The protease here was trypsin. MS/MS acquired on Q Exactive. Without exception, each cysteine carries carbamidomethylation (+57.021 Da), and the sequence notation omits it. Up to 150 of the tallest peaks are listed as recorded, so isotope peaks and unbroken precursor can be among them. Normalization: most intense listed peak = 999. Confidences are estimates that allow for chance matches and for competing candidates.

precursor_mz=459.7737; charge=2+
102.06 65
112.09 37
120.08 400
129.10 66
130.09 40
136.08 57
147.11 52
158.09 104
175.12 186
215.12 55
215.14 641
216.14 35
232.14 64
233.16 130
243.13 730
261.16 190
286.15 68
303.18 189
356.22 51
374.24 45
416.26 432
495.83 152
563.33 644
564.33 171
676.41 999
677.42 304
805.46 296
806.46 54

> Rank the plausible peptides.
#1 LELFLAGR (prob. 0.99)

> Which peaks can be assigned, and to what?
imm. E at 102.06, imm. R-17 at 112.09, imm. F at 120.08, y1-17 at 158.09, y1 at 175.12, y2-17 at 215.12, a2 at 215.14, a2 isotope at 216.14, y2 at 232.14, int. LF-28 at 233.16, b2 at 243.13, int. LF at 261.16, y3-17 at 286.15, y3 at 303.18, b3 at 356.22, int. LFL at 374.24, y4 at 416.26, y5 at 563.33, y5 isotope at 564.33, y6 at 676.41, y6 isotope at 677.42, y7 at 805.46, y7 isotope at 806.46

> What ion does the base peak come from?
What appears at m/z 676.41 is y6, namely the last 6 residues (LFLAGR), charge 1+.

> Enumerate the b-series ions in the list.
b2 and b3.

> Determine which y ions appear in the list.
y1, y2, y3, y4, y5, y6 and y7.